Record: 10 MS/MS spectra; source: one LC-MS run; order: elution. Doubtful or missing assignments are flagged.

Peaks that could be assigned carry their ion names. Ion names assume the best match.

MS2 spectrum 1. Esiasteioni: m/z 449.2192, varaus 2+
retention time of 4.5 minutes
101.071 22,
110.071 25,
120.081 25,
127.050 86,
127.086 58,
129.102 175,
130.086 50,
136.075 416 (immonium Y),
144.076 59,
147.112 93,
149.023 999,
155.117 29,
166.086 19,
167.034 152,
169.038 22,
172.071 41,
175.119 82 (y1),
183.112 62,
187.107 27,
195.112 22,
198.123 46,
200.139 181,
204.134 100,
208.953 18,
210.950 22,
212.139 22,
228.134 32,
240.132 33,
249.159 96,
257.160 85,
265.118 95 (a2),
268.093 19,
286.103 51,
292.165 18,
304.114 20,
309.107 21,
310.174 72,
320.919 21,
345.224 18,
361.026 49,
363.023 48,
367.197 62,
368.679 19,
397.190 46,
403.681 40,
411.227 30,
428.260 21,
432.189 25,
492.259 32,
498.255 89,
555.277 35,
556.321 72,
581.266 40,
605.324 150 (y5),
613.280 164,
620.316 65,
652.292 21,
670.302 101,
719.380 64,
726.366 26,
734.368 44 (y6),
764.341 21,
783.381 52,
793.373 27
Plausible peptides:
1) YESTIER | 0.40
2) anything else | 0.60

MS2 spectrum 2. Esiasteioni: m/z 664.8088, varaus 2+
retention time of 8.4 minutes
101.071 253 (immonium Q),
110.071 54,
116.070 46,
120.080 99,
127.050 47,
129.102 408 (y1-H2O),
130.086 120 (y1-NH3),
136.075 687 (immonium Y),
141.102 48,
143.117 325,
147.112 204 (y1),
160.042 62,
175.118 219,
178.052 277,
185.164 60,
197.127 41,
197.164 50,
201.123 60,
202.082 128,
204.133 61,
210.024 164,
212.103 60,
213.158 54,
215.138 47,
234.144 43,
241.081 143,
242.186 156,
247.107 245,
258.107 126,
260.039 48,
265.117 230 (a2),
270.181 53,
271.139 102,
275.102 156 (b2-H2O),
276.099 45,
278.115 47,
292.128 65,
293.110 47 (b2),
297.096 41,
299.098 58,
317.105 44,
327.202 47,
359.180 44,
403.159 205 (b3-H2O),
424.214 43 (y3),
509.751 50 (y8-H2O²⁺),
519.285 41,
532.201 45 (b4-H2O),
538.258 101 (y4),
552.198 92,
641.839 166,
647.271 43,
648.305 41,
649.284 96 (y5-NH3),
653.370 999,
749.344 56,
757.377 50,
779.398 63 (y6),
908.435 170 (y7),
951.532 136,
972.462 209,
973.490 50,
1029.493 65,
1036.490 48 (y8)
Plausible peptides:
1) EYQEIQNNYK | 0.95

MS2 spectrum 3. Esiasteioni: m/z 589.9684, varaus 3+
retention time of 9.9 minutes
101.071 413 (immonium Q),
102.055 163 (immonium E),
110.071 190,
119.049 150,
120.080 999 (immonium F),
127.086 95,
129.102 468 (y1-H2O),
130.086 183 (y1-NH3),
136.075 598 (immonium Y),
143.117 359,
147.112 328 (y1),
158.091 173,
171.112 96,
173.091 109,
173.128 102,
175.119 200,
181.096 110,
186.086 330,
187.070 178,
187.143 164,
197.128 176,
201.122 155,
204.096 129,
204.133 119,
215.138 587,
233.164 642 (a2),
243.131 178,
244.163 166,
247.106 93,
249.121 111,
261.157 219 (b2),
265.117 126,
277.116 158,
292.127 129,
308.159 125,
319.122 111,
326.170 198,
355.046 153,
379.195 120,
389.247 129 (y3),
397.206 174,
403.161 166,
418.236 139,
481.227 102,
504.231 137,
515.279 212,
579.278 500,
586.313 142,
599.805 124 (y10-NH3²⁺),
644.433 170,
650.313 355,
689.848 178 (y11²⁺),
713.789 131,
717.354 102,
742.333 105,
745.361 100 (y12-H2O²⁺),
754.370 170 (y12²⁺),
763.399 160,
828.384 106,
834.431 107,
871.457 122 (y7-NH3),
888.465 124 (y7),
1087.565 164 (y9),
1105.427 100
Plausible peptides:
1) LFEYQAQQEELNKK | 0.90
Source protein: Enoyl-CoA hydratase/isomerase domain-containing protein (DDB_G0287741, Q54JY1); Position in protein: 51-64

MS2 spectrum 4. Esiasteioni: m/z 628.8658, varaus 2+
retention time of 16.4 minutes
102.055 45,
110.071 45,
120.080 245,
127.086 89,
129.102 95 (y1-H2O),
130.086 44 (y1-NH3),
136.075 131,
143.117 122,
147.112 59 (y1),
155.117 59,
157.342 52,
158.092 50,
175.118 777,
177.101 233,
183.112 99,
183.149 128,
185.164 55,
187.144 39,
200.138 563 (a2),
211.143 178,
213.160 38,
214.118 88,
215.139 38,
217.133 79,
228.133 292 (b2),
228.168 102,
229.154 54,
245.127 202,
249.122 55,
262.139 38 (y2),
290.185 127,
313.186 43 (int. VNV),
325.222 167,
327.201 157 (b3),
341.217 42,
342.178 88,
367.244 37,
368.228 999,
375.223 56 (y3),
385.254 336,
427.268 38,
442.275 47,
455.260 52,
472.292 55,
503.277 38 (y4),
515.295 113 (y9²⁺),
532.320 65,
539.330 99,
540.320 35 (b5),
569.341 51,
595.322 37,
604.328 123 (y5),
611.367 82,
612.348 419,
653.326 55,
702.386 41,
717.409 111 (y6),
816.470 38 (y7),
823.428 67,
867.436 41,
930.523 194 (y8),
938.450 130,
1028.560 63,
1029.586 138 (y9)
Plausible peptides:
1) NLVNVITQIDK | 0.99
Source protein: SH3 and F-BAR domain-containing protein DDB_G0274695 (DDB_G0274695, Q555L8); Position in protein: 245-255

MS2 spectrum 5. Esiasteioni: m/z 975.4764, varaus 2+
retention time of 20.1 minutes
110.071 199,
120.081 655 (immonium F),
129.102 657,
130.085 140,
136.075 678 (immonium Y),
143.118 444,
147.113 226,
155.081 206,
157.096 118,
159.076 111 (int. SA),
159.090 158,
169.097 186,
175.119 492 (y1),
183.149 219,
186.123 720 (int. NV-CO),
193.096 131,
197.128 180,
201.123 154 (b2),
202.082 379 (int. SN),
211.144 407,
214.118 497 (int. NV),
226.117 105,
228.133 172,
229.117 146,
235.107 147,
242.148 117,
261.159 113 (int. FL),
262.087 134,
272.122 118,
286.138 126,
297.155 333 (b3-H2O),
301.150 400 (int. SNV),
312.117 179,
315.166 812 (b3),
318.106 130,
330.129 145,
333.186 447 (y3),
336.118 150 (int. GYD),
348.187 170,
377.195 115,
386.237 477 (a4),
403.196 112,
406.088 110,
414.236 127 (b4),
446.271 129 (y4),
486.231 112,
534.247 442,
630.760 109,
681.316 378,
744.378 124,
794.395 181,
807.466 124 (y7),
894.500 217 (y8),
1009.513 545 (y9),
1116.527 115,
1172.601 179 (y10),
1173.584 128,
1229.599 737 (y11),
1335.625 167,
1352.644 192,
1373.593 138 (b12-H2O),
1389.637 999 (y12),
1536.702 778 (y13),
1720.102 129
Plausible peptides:
1) ISNVFC(cam)GYDSTFLLSAR | 0.99
Source protein: Regulator of chromosome condensation domain-containing protein (DDB_G0292586, Q54D12); Position in protein: 277-293

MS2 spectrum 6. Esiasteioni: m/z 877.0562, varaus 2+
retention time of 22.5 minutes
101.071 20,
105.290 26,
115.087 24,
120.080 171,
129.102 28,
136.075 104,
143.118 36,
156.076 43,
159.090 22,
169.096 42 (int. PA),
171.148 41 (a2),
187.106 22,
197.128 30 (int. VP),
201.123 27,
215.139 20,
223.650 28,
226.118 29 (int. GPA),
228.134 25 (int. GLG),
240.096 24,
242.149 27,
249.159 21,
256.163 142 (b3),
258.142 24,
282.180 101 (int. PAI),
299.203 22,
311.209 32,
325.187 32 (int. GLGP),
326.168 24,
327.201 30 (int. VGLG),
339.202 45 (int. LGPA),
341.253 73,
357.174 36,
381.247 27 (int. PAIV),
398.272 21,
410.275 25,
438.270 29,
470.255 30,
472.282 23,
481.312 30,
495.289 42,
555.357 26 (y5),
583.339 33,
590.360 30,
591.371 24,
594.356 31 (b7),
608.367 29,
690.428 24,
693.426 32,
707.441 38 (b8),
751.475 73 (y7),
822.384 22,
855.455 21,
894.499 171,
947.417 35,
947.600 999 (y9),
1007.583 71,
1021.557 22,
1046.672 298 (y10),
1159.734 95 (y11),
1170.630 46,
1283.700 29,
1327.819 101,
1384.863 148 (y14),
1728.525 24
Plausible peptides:
1) VVGLGPAIVPVPVPLIGR | 0.90
Source protein: AB hydrolase-1 domain-containing protein (DDB_G0292774, Q54CT5); Position in protein: 199-216

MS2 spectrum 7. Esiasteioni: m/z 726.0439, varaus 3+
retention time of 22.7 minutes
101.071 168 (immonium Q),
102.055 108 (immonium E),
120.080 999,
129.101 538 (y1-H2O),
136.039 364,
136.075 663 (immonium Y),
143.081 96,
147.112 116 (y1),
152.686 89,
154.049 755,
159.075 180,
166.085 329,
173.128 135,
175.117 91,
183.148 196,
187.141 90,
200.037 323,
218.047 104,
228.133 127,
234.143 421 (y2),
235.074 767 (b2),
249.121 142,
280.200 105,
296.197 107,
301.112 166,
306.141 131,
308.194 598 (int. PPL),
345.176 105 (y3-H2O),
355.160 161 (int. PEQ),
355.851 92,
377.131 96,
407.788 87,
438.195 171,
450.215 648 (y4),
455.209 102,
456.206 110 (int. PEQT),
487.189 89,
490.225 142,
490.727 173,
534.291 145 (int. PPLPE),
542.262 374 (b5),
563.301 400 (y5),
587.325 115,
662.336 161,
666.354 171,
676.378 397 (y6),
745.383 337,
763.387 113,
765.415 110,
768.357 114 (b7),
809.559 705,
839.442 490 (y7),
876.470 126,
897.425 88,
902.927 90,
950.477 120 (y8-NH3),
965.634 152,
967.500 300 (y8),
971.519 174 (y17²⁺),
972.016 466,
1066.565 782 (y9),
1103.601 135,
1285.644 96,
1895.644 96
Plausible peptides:
1) SM(ox)PPLPEQTIVQYLISESK | 0.99
Source protein: R3H domain-containing protein (DDB_G0287869, Q54JZ9); Position in protein: 254-272

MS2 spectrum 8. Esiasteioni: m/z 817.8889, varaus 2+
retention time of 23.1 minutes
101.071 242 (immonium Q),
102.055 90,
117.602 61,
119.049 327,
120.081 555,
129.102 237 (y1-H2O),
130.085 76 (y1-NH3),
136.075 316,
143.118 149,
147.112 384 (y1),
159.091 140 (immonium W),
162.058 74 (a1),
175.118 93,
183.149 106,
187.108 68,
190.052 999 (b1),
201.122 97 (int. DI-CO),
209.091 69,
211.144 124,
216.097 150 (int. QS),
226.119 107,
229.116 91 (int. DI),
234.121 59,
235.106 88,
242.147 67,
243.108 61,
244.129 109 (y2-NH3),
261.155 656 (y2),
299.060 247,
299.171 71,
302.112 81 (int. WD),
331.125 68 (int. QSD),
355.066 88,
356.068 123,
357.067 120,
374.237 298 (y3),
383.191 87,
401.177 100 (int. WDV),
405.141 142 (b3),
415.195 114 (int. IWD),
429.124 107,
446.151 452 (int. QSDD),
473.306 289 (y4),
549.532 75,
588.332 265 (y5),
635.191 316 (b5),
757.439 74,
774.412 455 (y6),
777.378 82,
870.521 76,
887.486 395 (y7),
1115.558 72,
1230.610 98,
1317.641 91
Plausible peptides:
1) (ac)-M(ox)QSDDIIWDVINK | 0.99
Source protein: Protein MAK16 homolog (mak16l, Q55DJ3); Position in protein: 1-13

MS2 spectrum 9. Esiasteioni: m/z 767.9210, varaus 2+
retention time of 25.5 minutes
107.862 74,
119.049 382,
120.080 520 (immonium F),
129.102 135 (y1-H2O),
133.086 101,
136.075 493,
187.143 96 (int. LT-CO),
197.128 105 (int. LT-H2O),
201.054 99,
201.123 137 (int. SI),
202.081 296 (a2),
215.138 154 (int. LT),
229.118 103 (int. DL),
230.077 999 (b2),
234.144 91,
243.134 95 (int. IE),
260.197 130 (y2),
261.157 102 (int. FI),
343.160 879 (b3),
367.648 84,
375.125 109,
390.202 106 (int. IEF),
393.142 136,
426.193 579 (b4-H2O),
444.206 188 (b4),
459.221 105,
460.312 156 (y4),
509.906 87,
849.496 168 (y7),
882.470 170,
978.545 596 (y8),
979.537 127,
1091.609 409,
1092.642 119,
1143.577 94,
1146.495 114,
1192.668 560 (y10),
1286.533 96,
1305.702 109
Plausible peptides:
1) NDLTIEFIESIIK | 0.95
Source protein: CHK kinase-like domain-containing protein (DDB_G0288519, Q54IU1); Position in protein: 9-21

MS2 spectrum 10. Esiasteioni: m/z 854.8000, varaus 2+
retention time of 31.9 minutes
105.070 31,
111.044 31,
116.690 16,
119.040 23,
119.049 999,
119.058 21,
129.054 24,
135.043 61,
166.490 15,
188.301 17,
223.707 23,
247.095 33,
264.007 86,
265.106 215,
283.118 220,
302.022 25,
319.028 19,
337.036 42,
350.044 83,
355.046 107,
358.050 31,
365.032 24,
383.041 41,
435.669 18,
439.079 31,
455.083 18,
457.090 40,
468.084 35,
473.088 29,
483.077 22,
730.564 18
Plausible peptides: unidentified

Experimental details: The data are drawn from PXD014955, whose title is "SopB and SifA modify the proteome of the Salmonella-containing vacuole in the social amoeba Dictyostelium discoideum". The study covers Dictyostelium discoideum and Salmonella enterica subsp. enterica serovar Typhimurium str. 14028S. Experimental condition: fraction: gel slice 6. The protein sample was treated with trypsin for digestion. Tandem mass spectra were obtained on Q Exactive by means of HCD fragmentation.